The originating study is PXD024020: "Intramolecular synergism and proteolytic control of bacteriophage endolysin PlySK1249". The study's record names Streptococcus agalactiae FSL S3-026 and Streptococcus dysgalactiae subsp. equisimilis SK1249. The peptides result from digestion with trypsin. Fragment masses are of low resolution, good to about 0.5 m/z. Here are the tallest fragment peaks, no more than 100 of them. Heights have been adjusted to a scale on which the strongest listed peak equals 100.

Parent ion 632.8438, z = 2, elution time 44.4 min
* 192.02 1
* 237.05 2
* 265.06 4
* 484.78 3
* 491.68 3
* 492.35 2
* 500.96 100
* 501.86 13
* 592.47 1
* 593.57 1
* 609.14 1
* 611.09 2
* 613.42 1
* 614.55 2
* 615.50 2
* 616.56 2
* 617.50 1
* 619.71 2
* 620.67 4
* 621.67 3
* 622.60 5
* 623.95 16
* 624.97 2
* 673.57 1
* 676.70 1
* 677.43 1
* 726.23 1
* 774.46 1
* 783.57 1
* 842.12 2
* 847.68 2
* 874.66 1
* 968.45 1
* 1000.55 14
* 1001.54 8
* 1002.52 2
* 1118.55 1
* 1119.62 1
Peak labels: y9 at 1000.55, y9^2 at 500.96, b2 at 265.06, y9-18^2 at 491.68, precursor-18^2 at 623.95, y9 M+1 at 1001.54
Possible identities:
1. YTPETSVQVIK 65%
Measured neutral mass: 1263.673 Da